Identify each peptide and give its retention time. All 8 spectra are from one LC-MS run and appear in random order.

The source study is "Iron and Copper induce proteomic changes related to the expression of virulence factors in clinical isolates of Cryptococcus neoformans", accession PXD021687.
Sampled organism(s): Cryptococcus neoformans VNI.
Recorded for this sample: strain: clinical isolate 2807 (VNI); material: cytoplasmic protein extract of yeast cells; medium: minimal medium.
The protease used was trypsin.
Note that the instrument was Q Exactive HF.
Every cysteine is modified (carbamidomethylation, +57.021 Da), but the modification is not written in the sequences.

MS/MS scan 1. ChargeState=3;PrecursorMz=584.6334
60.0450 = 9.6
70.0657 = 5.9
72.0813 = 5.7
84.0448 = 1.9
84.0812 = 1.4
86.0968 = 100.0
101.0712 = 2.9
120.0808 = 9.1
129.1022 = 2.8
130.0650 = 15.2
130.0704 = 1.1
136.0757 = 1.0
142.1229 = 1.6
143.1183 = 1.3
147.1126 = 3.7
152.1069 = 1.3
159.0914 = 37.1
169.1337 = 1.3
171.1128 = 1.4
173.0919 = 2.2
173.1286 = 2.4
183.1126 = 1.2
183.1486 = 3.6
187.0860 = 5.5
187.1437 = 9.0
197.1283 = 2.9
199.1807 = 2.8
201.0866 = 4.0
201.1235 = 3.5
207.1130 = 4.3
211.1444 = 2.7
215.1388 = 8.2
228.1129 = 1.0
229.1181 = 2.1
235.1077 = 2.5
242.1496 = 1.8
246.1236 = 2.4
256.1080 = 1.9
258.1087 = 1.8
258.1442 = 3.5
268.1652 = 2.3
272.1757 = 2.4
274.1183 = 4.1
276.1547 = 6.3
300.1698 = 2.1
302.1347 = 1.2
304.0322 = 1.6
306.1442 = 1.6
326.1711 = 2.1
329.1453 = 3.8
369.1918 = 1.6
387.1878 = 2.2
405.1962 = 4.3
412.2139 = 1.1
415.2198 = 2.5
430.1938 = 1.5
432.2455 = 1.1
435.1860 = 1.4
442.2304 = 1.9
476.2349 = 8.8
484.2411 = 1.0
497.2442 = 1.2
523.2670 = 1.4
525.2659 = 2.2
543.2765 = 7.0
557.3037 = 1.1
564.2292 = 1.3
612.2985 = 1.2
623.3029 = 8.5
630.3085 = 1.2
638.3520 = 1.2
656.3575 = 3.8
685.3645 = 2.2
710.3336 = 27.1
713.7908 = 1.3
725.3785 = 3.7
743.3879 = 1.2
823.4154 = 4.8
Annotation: 147.1126 -> y1 | 276.1547 -> y2 | 405.1962 -> y3 | 476.2349 -> y4 | 623.3029 -> y5 | 710.3336 -> y6 | 823.4154 -> y7 | 412.2139 -> y7²⁺ | 215.1388 -> b2 | 415.2198 -> b4 | 543.2765 -> b5 | 656.3575 -> b6 | 743.3879 -> b7 | 129.1022 -> y1-H2O | 258.1442 -> y2-H2O | 387.1878 -> y3-H2O | 197.1283 -> b2-H2O | 268.1652 -> b3-H2O | 525.2659 -> b5-H2O | 638.3520 -> b6-H2O | 725.3785 -> b7-H2O | 187.1437 -> a2 | 173.0919 -> internal TA | 173.1286 -> internal LS-CO | 183.1126 -> internal LS-H2O | 201.0866 -> internal AE | 201.1235 -> internal LS | 207.1130 -> internal SF-CO | 235.1077 -> internal SF | 242.1496 -> internal QL | 246.1236 -> internal SW-CO | 256.1080 -> internal SW-H2O | 258.1087 -> internal EQ | 272.1757 -> internal WL-CO | 274.1183 -> internal SW | 300.1698 -> internal WL | 302.1347 -> internal TAE | 306.1442 -> internal SFA | 329.1453 -> internal AEQ | 430.1938 -> internal TAEQ | 435.1860 -> internal SFAE | 442.2304 -> internal AEQL | 60.0450 -> imm S | 84.0448 -> imm E-H2O | 84.0812 -> imm K-NH3 | 86.0968 -> imm L/I | 101.0712 -> imm Q | 120.0808 -> imm F | 159.0914 -> imm W
Assignment: LTAEQLSWLSFAEEK, probability 99%
Eluted at 117.5 min

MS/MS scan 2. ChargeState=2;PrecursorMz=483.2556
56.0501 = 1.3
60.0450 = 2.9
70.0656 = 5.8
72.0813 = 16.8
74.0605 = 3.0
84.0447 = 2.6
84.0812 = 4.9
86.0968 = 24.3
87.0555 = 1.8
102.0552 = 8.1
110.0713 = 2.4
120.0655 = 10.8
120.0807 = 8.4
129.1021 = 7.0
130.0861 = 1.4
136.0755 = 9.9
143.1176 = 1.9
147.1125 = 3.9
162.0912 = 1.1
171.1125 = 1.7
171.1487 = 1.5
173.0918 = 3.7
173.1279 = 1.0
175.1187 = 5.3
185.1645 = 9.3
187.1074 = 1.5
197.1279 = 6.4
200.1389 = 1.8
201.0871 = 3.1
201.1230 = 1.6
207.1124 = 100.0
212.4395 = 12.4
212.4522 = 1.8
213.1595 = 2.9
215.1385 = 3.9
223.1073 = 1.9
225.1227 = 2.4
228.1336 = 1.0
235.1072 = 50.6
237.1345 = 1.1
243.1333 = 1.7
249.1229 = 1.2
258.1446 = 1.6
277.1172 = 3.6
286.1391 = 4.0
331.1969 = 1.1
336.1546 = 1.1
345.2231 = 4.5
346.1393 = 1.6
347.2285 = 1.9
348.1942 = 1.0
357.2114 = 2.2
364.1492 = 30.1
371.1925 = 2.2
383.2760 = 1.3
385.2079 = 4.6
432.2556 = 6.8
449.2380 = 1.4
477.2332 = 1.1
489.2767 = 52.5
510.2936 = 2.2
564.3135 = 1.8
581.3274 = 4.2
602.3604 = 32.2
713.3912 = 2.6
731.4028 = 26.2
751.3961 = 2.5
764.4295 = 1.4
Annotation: 175.1187 -> y1 | 345.2231 -> y3 | 432.2556 -> y4 | 489.2767 -> y5 | 602.3604 -> y6 | 731.4028 -> y7 | 235.1072 -> b2 | 364.1492 -> b3 | 477.2332 -> b4 | 713.3912 -> y7-H2O | 346.1393 -> b3-H2O | 60.0450 -> a1 | 207.1124 -> a2 | 336.1546 -> a3 | 449.2380 -> a4 | 143.1176 -> internal IG-CO | 171.1125 -> internal IG | 215.1385 -> internal EI-CO | 225.1227 -> internal EI-H2O | 243.1333 -> internal EI | 249.1229 -> internal FE-CO | 258.1446 -> internal IGS | 277.1172 -> internal FE | 84.0447 -> imm E-H2O | 86.0968 -> imm L/I | 102.0552 -> imm E | 120.0807 -> imm F
Assignment: SFEIGSGLR, probability 99%
Eluted at 64.0 min

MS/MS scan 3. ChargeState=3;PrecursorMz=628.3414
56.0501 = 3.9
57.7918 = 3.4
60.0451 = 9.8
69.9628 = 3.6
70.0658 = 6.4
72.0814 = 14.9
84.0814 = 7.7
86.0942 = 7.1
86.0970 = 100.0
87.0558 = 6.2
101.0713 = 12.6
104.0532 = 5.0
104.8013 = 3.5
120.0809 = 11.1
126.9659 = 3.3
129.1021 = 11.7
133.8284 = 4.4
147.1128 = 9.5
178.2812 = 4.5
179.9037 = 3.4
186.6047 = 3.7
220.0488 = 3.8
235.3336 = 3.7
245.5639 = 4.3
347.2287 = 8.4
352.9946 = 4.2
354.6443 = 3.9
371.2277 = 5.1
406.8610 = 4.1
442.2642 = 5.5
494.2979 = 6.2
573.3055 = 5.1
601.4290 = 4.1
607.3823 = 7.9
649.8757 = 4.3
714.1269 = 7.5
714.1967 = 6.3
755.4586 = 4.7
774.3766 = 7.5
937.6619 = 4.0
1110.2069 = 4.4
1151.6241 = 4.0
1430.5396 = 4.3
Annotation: 147.1128 -> y1 | 347.2287 -> y3 | 494.2979 -> y4 | 607.3823 -> y5 | 371.2277 -> b3 | 442.2642 -> b4 | 573.3055 -> b5 | 774.3766 -> b7 | 129.1021 -> y1-H2O | 60.0451 -> imm S | 84.0814 -> imm K-NH3 | 86.0970 -> imm L/I | 87.0558 -> imm N | 101.0713 -> imm Q | 104.0532 -> imm M | 120.0809 -> imm F
Assignment: KIEAMNSLQNFIFSLK, probability 99%
Eluted at 167.7 min

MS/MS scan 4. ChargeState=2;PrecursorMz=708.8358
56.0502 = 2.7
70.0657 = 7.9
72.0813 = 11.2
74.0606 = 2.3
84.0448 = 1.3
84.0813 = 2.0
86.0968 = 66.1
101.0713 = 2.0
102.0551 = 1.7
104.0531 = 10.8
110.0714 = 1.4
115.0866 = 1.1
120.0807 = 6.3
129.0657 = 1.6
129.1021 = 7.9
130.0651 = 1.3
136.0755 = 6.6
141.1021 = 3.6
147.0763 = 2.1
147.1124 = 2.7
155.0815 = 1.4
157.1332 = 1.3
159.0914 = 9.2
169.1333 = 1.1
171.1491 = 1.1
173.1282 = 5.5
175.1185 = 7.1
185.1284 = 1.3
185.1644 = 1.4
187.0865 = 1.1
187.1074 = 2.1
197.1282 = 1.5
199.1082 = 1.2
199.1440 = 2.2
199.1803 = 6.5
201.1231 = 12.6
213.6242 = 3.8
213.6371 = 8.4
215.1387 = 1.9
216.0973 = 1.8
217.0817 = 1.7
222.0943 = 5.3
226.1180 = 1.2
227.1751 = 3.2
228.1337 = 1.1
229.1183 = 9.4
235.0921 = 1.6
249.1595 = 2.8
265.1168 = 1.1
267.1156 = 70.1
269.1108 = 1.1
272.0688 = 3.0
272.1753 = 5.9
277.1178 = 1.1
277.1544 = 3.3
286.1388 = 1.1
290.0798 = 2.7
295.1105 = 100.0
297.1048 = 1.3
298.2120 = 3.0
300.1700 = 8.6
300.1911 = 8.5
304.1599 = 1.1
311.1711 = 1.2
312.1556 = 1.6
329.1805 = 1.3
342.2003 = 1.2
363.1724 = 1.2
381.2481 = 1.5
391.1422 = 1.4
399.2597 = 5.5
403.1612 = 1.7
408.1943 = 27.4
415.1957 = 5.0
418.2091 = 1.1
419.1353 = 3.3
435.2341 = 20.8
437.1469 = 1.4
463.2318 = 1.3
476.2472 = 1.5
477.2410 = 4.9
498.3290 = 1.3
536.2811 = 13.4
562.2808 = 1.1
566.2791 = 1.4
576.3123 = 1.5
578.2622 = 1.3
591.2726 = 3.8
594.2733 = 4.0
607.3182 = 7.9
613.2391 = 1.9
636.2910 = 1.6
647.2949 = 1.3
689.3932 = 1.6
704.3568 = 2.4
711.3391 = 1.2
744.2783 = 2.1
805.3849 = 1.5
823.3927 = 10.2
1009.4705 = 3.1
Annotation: 175.1185 -> y1 | 435.2341 -> y3 | 536.2811 -> y4 | 607.3182 -> y5 | 304.1599 -> y5²⁺ | 823.3927 -> y7 | 1009.4705 -> y8 | 295.1105 -> b2 | 408.1943 -> b3 | 594.2733 -> b4 | 418.2091 -> y3-NH3 | 805.3849 -> y7-H2O | 267.1156 -> a2 | 566.2791 -> a4 | 199.1082 -> internal TP | 217.0817 -> internal DT | 249.1595 -> internal YI-CO | 272.1753 -> internal IW-CO | 277.1544 -> internal YI | 300.1700 -> internal IW | 403.1612 -> internal WDT | 415.1957 -> internal IWD | 463.2318 -> internal YIW | 578.2622 -> internal YIWD | 70.0657 -> imm P | 74.0606 -> imm T | 86.0968 -> imm L/I | 104.0531 -> imm M | 136.0755 -> imm Y | 159.0914 -> imm W
Assignment: MYIWDTATPYR, probability 99%
Eluted at 93.0 min

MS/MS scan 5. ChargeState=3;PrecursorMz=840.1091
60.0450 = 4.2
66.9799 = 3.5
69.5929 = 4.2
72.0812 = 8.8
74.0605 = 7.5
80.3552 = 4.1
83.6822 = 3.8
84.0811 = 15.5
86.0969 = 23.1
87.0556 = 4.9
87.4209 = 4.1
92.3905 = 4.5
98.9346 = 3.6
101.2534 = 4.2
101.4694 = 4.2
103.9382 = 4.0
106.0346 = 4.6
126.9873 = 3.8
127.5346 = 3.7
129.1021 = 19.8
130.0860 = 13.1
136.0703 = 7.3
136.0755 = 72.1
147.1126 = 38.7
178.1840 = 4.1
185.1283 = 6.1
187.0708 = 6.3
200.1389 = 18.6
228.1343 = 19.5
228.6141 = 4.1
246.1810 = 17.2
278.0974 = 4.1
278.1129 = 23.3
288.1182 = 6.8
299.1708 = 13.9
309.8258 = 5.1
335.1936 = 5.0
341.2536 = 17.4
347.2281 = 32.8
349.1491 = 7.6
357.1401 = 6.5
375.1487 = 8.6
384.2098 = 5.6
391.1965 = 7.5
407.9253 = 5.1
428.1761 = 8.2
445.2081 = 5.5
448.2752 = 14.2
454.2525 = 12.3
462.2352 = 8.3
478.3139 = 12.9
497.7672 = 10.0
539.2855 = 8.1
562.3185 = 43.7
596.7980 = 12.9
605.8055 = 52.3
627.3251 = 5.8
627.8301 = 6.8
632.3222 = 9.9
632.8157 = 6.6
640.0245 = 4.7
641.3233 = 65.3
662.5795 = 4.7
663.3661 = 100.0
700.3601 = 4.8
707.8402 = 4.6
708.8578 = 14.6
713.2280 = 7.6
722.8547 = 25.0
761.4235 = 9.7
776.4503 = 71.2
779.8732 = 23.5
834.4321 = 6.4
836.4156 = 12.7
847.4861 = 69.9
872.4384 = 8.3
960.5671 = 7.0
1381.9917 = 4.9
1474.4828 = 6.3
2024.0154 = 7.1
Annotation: 147.1126 -> y1 | 74.0605 -> y1²⁺ | 246.1810 -> y2 | 347.2281 -> y3 | 448.2752 -> y4 | 562.3185 -> y5 | 663.3661 -> y6 | 776.4503 -> y7 | 847.4861 -> y8 | 960.5671 -> y9 | 341.2536 -> b3 | 478.3139 -> b4 | 454.2525 -> b9²⁺ | 497.7672 -> b10²⁺ | 605.8055 -> b12²⁺ | 641.3233 -> b13²⁺ | 722.8547 -> b14²⁺ | 779.8732 -> b15²⁺ | 836.4156 -> b16²⁺ | 129.1021 -> y1-H2O | 130.0860 -> y1-NH3 | 539.2855 -> b11-H2O²⁺ | 596.7980 -> b12-H2O²⁺ | 632.3222 -> b13-H2O²⁺ | 632.8157 -> b13-NH3²⁺ | 834.4321 -> p-NH3³⁺ | 185.1283 -> internal LA | 187.0708 -> internal GE | 200.1389 -> internal NL-CO | 228.1343 -> internal NL | 278.1129 -> internal YN | 288.1182 -> internal GET | 299.1708 -> internal NLA | 349.1491 -> internal AYN | 375.1487 -> internal ASTD | 391.1965 -> internal YNL | 462.2352 -> internal AYNL | 60.0450 -> imm S | 72.0812 -> imm V | 84.0811 -> imm K-NH3 | 86.0969 -> imm L/I | 87.0556 -> imm N | 136.0755 -> imm Y
Assignment: KLVHGETAASTDAYNLAITNTTVK, probability 99%
Eluted at 66.0 min

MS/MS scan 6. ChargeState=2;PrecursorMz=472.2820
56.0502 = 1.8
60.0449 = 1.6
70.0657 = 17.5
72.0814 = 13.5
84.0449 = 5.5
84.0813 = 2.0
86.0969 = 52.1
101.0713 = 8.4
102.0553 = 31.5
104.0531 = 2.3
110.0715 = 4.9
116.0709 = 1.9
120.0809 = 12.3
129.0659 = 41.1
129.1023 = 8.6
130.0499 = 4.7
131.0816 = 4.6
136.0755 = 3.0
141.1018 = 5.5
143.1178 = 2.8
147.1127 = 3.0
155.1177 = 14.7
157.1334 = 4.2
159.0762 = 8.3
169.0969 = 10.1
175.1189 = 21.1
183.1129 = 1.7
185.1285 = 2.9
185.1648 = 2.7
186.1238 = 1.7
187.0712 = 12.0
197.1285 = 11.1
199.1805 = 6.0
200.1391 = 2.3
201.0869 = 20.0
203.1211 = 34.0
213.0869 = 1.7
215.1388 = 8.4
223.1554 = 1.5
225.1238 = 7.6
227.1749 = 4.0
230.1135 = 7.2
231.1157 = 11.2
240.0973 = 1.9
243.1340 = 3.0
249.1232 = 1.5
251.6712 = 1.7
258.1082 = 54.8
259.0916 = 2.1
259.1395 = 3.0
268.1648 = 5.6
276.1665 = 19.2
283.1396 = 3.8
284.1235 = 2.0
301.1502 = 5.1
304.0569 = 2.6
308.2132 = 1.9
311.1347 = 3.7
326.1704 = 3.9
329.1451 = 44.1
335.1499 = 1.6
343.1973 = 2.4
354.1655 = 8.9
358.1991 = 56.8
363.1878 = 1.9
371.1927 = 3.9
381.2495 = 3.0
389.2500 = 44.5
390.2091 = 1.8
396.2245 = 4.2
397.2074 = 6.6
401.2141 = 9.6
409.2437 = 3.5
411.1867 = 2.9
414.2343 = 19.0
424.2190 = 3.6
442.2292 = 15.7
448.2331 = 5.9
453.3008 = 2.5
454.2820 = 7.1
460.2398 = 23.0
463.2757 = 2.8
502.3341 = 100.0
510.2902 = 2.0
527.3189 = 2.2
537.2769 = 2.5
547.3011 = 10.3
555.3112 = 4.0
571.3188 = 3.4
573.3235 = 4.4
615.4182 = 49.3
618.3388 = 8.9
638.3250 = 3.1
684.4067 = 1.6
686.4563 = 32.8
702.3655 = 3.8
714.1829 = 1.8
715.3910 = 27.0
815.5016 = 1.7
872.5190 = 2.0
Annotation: 175.1189 -> y1 | 276.1665 -> y2 | 389.2500 -> y3 | 502.3341 -> y4 | 251.6712 -> y4²⁺ | 615.4182 -> y5 | 308.2132 -> y5²⁺ | 686.4563 -> y6 | 815.5016 -> y7 | 872.5190 -> y8 | 129.0659 -> b2 | 258.1082 -> b3 | 329.1451 -> b4 | 442.2292 -> b5 | 555.3112 -> b6 | 259.1395 -> y2-NH3 | 240.0973 -> b3-H2O | 311.1347 -> b4-H2O | 424.2190 -> b5-H2O | 101.0713 -> a2 | 230.1135 -> a3 | 301.1502 -> a4 | 414.2343 -> a5 | 527.3189 -> a6 | 463.2757 -> p-H2O²⁺ | 157.1334 -> internal AI-CO | 159.0762 -> internal GE-CO | 185.1285 -> internal AI | 187.0712 -> internal GE | 197.1285 -> internal IT-H2O | 199.1805 -> internal II-CO | 201.0869 -> internal EA | 215.1388 -> internal IT | 227.1749 -> internal II | 371.1927 -> internal GEAI | 84.0449 -> imm E-H2O | 86.0969 -> imm L/I | 102.0553 -> imm E
Assignment: AGEAIIITR, probability 99%
Looks chimeric with: VMPAVICR/2 at m/z 473.25, with 231.1157 -> b2 | 335.1499 -> y2 | 448.2331 -> y3 | 547.3011 -> y4 | 618.3388 -> y5 | 715.3910 -> y6
Eluted at 50.2 min

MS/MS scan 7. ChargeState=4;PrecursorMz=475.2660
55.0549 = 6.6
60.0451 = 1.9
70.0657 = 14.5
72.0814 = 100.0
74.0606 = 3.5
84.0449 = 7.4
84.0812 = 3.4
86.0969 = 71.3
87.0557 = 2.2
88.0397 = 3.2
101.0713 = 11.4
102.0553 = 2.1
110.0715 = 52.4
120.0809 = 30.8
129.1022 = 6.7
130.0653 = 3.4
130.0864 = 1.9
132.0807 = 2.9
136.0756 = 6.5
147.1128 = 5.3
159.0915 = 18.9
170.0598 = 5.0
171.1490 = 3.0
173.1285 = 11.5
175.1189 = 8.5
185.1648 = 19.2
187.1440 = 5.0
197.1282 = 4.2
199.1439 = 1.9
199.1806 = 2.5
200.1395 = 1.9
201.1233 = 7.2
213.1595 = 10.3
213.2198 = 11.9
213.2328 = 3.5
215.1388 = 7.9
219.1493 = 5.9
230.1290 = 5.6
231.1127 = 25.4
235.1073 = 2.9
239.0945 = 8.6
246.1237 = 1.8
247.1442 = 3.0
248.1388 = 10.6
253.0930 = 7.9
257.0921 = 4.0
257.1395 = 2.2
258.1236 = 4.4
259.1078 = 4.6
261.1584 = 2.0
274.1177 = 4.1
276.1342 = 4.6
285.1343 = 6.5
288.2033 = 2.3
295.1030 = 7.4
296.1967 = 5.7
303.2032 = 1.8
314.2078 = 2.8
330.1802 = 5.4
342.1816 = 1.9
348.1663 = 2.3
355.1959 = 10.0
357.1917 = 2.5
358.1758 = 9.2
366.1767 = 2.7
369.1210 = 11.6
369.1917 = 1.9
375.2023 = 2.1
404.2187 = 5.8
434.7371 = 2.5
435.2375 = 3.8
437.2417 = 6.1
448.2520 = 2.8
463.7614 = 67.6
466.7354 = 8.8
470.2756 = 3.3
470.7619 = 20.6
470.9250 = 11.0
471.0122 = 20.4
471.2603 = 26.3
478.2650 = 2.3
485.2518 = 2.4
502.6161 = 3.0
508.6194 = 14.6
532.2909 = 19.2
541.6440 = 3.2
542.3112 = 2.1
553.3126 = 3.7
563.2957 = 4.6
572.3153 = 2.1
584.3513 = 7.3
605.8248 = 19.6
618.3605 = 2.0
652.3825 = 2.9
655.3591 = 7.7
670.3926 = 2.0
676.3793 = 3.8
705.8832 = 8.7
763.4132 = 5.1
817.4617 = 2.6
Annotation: 175.1189 -> y1 | 572.3153 -> y5 | 463.7614 -> y8²⁺ | 532.2909 -> y9²⁺ | 355.1959 -> y9³⁺ | 605.8248 -> y10²⁺ | 404.2187 -> y10³⁺ | 655.3591 -> y11²⁺ | 437.2417 -> y11³⁺ | 705.8832 -> y12²⁺ | 470.9250 -> y12³⁺ | 508.6194 -> y13³⁺ | 541.6440 -> y14³⁺ | 276.1342 -> b2 | 375.2023 -> b3 | 258.1236 -> b2-H2O | 259.1078 -> b2-NH3 | 357.1917 -> b3-H2O | 358.1758 -> b3-NH3 | 470.2756 -> b4-H2O | 471.2603 -> b4-NH3 | 670.3926 -> b6-H2O | 817.4617 -> b7-H2O | 101.0713 -> a1 | 248.1388 -> a2 | 470.7619 -> p-H2O⁴⁺ | 471.0122 -> p-NH3⁴⁺ | 173.1285 -> internal TV-CO | 185.1648 -> internal VL-CO | 187.1440 -> internal LT-CO | 197.1282 -> internal LT-H2O | 201.1233 -> internal TV | 213.1595 -> internal VL | 215.1388 -> internal LT | 219.1493 -> internal FV-CO | 247.1442 -> internal FV | 257.1395 -> internal FH-CO | 285.1343 -> internal FH | 296.1967 -> internal VLT-H2O | 314.2078 -> internal VLT | 485.2518 -> internal TVFH | 60.0451 -> imm S | 70.0657 -> imm P | 72.0814 -> imm V | 74.0606 -> imm T | 84.0449 -> imm Q-NH3 | 86.0969 -> imm L/I | 87.0557 -> imm N | 110.0715 -> imm H | 120.0809 -> imm F
Assignment: QFVLTVFHPTRPNVSR, probability 99%
Eluted at 71.8 min

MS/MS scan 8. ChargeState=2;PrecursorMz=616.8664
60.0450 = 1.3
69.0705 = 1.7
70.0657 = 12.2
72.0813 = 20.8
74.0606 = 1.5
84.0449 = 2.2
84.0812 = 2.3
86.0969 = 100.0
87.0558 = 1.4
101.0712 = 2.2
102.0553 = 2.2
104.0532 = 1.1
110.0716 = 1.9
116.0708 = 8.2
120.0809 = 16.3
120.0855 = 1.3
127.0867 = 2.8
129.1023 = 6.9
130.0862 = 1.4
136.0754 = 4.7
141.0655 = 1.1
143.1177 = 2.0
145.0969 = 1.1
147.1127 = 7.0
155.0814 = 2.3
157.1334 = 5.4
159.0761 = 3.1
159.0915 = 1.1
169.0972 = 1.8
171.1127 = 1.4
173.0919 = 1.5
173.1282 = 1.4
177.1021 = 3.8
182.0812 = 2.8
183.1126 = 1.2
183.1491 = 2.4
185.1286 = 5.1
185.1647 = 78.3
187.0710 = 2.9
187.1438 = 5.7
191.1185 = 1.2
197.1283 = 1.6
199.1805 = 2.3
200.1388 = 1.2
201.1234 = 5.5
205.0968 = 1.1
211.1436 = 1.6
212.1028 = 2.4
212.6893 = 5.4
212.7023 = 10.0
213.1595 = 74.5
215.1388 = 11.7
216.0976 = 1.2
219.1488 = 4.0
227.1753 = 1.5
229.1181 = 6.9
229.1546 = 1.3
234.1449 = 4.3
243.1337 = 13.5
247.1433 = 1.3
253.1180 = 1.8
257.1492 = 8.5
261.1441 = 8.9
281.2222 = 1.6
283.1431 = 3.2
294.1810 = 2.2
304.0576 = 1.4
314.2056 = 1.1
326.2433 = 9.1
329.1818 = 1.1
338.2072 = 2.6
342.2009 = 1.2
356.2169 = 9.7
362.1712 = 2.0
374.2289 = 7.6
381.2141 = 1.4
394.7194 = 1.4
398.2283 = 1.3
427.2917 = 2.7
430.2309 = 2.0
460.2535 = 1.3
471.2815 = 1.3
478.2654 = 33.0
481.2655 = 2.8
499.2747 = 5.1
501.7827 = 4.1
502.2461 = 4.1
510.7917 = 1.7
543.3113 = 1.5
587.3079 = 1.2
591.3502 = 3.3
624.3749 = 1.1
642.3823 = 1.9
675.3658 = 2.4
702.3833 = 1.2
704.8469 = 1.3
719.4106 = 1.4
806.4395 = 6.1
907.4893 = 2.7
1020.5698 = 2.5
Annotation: 147.1127 -> y1 | 234.1449 -> y2 | 381.2141 -> y3 | 478.2654 -> y4 | 591.3502 -> y5 | 719.4106 -> y6 | 806.4395 -> y7 | 907.4893 -> y8 | 1020.5698 -> y9 | 510.7917 -> y9²⁺ | 213.1595 -> b2 | 326.2433 -> b3 | 427.2917 -> b4 | 642.3823 -> b6 | 129.1023 -> y1-H2O | 130.0862 -> y1-NH3 | 460.2535 -> y4-H2O | 702.3833 -> y6-NH3 | 394.7194 -> y7-H2O²⁺ | 501.7827 -> y9-H2O²⁺ | 624.3749 -> b6-H2O | 185.1647 -> a2 | 183.1491 -> internal IP-CO | 187.1438 -> internal LT-CO | 197.1283 -> internal LT-H2O | 211.1436 -> internal IP | 215.1388 -> internal LT | 216.0976 -> internal SQ | 314.2056 -> internal VLT | 329.1818 -> internal SQI | 430.2309 -> internal LTSQ | 60.0450 -> imm S | 70.0657 -> imm P | 72.0813 -> imm V | 74.0606 -> imm T | 84.0449 -> imm Q-NH3 | 84.0812 -> imm K-NH3 | 86.0969 -> imm L/I | 101.0712 -> imm Q | 120.0809 -> imm F
Assignment: IVLTSQIPFSK, probability 99%
Eluted at 84.7 min